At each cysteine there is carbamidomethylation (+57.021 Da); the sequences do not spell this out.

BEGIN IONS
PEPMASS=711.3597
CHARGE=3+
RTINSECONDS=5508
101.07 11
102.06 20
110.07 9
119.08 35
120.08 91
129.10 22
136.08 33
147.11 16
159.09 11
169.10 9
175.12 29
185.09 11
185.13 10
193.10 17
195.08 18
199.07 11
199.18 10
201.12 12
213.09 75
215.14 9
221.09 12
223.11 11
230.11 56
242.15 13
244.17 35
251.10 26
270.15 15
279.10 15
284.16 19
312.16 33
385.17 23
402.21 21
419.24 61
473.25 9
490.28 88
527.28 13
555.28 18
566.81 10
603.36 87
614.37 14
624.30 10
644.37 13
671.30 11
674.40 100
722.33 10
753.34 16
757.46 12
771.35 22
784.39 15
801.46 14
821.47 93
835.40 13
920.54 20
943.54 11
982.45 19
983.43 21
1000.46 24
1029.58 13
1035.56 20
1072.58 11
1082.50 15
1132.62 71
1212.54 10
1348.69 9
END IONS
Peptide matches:
1) TQPATDGLSEPDVFAIAPFR (prob. 99%)
Mods: none
Formula: C96H146N24O31
Intensity explained: 68%
Protein match: Uncharacterized protein FLJ45252 (Q6ZSR9)
Protein positions: 112-131
Taxon: Homo sapiens
Stretches of unproven order: T1-Q2, P3-G7, S9-E10, P18-F19
Peak annotations: 175.12 = y1; 419.24 = y3; 490.28 = y4; 603.36 = y5; 674.40 = y6; 821.47 = y7; 920.54 = y8; 1035.56 = y9; 1132.62 = y10; 566.81 = y10 2+; 1348.69 = y12; 230.11 = b2; 671.30 = b7; 784.39 = b8; 1000.46 = b10; 1212.54 = b12; 402.21 = y3-NH3; 473.25 = y4-NH3; 213.09 = b2-NH3; 982.45 = b10-H2O; 983.43 = b10-NH3; 169.10 = internal PA; 185.13 = internal AI; 201.12 = internal LS; 270.15 = internal PAT; 312.16 = internal PDV; 385.17 = internal PATD; 555.28 = internal PATDGL; 101.07 = imm Q; 102.06 = imm E; 120.08 = imm F

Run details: The origin of the sample is Homo sapiens. Conditions of this sample: material: kidney tissue; method: LC-MS/MS, Q Exactive HF. The method of fragmentation was HCD.